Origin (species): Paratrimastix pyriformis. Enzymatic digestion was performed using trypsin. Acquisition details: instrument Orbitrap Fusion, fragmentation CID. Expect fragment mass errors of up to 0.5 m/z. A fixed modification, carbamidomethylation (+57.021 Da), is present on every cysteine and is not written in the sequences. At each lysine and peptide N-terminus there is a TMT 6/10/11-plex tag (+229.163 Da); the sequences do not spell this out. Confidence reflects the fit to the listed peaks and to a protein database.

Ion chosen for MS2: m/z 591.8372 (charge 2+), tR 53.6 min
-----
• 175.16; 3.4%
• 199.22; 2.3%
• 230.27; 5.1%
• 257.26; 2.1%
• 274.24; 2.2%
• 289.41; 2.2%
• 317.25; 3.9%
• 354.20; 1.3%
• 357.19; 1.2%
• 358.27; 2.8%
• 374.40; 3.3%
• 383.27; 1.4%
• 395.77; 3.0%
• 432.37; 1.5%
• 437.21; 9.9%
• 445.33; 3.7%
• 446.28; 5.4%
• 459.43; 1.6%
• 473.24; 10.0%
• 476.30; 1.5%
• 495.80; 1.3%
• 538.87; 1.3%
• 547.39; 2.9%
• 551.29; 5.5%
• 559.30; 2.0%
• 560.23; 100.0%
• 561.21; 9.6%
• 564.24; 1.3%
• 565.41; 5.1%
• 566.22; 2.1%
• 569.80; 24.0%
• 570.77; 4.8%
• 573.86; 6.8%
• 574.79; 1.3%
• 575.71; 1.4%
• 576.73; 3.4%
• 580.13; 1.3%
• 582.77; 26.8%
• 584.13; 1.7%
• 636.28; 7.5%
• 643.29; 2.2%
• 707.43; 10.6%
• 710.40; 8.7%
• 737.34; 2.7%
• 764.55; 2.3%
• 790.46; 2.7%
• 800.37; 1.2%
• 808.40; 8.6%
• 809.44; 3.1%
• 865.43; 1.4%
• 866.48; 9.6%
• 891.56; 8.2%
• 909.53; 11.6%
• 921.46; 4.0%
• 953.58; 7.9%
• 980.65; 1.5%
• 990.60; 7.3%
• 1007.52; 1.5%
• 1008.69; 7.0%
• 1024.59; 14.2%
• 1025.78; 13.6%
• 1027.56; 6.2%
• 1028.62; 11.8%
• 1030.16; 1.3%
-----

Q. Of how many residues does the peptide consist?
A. Peptide length = 9 residues.

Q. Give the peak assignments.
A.
y1: 175.16
y2: 274.24
y5: 547.39
y6: 710.40
y8: 866.48
b1: 317.25
b3: 473.24
b4: 636.28
b5: 707.43
b6: 808.40
b7: 909.53
b8: 1008.69
y2-NH3: 257.26
y3-NH3: 358.27
b6-H2O: 790.46
b7-H2O: 891.56
b8-H2O: 990.60
a3: 445.33
p-H2O 2+: 582.77

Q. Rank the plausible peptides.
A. SGVYATTVR, confident

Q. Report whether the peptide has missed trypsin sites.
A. Zero missed sites.

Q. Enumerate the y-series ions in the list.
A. y1, y2, y5, y6 and y8.

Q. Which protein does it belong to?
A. Uncharacterized protein (PAPYR_4777, A0ABQ8UPI6), residues 892 to 900.

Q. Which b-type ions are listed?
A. b1, b3, b4, b5, b6, b7 and b8.